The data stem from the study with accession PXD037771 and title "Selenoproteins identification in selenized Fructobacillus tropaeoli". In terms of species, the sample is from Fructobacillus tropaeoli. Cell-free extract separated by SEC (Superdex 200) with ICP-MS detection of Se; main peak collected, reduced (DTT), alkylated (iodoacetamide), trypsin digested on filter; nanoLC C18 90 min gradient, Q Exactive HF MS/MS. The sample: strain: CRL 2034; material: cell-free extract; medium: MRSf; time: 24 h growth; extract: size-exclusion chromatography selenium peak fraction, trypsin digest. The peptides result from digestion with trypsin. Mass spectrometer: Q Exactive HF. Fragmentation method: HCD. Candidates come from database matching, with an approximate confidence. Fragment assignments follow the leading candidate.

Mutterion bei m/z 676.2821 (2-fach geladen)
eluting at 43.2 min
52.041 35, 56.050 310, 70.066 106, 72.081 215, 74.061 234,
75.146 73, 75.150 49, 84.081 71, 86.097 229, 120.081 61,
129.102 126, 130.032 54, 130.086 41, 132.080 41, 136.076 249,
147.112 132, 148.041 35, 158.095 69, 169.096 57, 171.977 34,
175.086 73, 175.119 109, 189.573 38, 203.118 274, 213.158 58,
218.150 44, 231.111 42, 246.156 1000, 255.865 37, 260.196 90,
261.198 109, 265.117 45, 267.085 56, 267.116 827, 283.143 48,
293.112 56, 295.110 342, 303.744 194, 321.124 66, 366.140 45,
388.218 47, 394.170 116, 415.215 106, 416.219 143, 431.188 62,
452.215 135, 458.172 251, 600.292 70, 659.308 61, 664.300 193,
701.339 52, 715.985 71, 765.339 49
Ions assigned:
70.066 imm P
74.061 imm T
84.081 imm K-NH3
120.081 imm F
129.102 y1-H2O
130.086 y1-NH3
136.076 imm Y
147.112 y1
218.150 y2
231.111 b2-CH4SO
267.116 a2
295.110 b2
388.218 y4-CH4SO
452.215 y4
458.172 b3
600.292 y6-CH4SO
664.300 y6
701.339 y7-CH4SO
765.339 y7
Match: M[+15.9949]FYETPDSM[+15.9949]AK, probability 0.99
Chemical formula: C58H86N12O21S2
Calculated mass: 1350.5472 Da
Mass error: +1.8 ppm
Explained intensity: 43%
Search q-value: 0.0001
Residues the ladder does not order: M1-F2, P6-D7, S8-M9